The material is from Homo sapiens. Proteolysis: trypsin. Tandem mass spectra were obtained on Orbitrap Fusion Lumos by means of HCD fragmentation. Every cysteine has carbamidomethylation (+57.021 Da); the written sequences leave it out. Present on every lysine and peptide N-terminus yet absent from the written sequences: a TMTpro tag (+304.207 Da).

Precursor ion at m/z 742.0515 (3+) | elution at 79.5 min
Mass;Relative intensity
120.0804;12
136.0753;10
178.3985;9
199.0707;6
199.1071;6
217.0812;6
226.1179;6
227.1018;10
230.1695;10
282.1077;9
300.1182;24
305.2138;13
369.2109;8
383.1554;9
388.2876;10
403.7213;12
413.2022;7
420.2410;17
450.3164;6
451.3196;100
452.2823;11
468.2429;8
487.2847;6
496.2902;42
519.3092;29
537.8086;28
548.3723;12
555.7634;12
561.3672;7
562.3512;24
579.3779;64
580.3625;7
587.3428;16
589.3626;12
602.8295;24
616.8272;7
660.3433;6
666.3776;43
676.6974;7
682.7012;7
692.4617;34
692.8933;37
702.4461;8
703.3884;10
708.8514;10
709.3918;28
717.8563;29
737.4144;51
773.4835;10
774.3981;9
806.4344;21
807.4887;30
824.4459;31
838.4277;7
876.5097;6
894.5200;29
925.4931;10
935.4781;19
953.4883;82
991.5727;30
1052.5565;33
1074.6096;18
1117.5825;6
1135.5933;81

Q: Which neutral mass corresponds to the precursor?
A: 2223.133 Da, the result of (m/z minus 1.00728) times 3.

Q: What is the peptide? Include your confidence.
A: DVFASEVT[Phospho]PSDLQK (prob. 99%)

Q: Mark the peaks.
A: Imm-F (120.0804) | internal SE-H2O (199.0707) | internal SE (217.0812) | internal PSD-H2O (282.1077) | internal PSD (300.1182) | intact tag (305.2138) | internal PSDL (413.2022) | b1 (420.2410) | y1 (451.3196) | y6-H2O++ (487.2847) | y6++ (496.2902) | b2 (519.3092) | y7-H3PO4++ (537.8086) | y2-H2O (561.3672) | y2-NH3 (562.3512) | y2 (579.3779) | y8-H3PO4++ (587.3428) | b3 (666.3776) | y3 (692.4617) | precursor-H3PO4+++ (709.3918) | b4 (737.4144) | b5-H2O (806.4344) | y4 (807.4887) | b5 (824.4459) | y5-H2O (876.5097) | y5 (894.5200) | a6 (925.4931) | b6-H2O (935.4781) | b6 (953.4883) | y6 (991.5727) | b7 (1052.5565) | y7-H3PO4 (1074.6096) | b8-H3PO4 (1135.5933)

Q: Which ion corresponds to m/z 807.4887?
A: The peak at m/z 807.4887 is y4: the last 4 residues (DLQK), charge 1+.

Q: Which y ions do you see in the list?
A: y1, y2, y3, y4, y5 and y6.